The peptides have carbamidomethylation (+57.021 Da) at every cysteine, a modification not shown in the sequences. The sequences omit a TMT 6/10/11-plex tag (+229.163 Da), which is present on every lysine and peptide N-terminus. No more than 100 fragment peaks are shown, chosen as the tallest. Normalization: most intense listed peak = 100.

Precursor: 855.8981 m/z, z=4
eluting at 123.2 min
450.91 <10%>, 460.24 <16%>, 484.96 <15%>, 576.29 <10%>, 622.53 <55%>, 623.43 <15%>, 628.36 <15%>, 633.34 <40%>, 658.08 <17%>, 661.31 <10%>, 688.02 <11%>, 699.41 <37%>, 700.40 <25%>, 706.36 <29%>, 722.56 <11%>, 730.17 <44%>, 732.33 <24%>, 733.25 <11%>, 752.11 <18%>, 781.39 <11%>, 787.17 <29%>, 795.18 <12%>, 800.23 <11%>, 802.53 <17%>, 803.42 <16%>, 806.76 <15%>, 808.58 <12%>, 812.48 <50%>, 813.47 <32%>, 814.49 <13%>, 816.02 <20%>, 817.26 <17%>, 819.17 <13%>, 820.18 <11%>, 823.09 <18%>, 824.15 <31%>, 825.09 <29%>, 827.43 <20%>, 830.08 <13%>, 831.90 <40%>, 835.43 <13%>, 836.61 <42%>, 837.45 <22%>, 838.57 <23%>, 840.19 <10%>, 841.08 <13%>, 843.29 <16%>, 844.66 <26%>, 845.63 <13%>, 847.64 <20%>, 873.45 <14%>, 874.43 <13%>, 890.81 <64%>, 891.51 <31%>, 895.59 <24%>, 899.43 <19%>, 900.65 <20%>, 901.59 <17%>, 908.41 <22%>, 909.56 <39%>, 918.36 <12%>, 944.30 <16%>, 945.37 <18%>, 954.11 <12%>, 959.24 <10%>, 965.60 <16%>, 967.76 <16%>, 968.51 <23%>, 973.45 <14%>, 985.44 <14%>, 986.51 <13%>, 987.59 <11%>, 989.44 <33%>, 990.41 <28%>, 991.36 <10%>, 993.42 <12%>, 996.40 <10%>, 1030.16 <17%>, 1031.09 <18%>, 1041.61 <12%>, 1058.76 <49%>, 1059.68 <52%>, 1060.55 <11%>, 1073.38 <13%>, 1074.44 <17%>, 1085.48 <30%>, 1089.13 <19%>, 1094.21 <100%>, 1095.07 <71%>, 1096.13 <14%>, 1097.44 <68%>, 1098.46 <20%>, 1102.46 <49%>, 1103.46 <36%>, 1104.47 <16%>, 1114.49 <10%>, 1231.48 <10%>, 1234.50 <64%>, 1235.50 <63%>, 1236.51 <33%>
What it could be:
- TEPAALSSQEAEEVEEEGAPDYENLQELN | very likely
Precursor error: +1.6 ppm; From protein: Linker for activation of T-cells family member 1 (LAT, O43561); Residues: 234-262; Protein's organism: Homo sapiens; Neutral mass: 3419.563 Da; Stretches of unproven order: T1-E2, P3-A4, S8-Q9, E10-V14, P20-E23, N24-N29
Ions assigned:
1094.21  b19^2+
1234.50  y10
812.48  b6
1058.76  b18^2+
730.17  y6
836.61  b14^2+
699.41  b5
813.47  b6 M+1
968.51  b8-18
899.43  b7
1030.16  b17^2+
965.60  b16^2+
460.24  b2
628.36  b4
1114.49  b9

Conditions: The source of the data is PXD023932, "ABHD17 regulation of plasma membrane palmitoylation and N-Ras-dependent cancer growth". Derived from Homo sapiens. Enzyme used for proteolysis: trypsin. Fragmentation method: CID. The fragment scans are low resolution (about ±0.5 m/z).